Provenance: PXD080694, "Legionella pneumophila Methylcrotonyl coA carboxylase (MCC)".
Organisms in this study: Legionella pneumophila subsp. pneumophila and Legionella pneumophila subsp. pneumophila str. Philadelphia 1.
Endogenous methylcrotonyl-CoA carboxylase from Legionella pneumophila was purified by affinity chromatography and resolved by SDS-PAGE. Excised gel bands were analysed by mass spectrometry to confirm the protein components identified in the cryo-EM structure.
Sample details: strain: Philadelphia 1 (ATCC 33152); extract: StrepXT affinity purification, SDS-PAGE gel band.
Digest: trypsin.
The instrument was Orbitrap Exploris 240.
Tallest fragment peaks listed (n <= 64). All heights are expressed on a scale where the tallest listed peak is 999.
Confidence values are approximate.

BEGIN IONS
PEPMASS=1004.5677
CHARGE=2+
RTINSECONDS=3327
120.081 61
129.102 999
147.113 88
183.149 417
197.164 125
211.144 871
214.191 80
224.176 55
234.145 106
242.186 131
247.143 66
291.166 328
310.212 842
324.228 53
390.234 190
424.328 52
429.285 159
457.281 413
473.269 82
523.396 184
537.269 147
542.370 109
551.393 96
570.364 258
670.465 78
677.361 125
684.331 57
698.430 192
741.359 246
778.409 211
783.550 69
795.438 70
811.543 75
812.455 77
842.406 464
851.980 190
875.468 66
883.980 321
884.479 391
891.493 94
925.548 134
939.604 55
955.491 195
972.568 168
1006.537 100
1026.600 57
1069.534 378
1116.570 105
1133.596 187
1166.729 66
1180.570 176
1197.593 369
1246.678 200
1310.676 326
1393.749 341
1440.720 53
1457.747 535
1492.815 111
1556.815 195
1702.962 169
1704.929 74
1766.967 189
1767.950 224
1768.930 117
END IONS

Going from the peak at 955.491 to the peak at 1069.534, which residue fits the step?
Delta = 114.043; match: asparagine (N) (residue mass 114.043).

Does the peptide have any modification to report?
Yes. On the peptide: oxidation on M14.

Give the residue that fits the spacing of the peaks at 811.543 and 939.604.
Taking the difference yields 128.061, in agreement with glutamine (Q), residue mass 128.059.

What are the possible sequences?
KIPLVFLQNITGFM(ox)VGSK [near certain]

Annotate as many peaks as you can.
120.081	imm F
129.102	y1-18
147.113	y1
214.191	a2
224.176	b2-18
234.145	y2
242.186	b2
291.166	y3
310.212	PLV internal
324.228	IPL internal
390.234	y4
457.281	PLVF internal
473.269	y5-64
523.396	a5
537.269	y5
551.393	b5
570.364	PLVFL internal
677.361	y7-64
684.331	y6
741.359	y7
778.409	y8-64
783.550	a7
811.543	b7
842.406	y8
851.980	y16-64^2
875.468	y16-17^2
883.980	y16^2
884.479	y16^2 iso1
891.493	y9-64
939.604	b8
955.491	y9
972.568	precursor-64^2
1069.534	y10
1133.596	y11-64
1166.729	b10
1180.570	y11-17
1197.593	y11
1246.678	y12-64
1310.676	y12
1393.749	y13-64
1440.720	y13-17
1457.747	y13
1492.815	y14-64
1556.815	y14
1702.962	y16-64

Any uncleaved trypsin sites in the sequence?
Number missed: 1, directly after K1.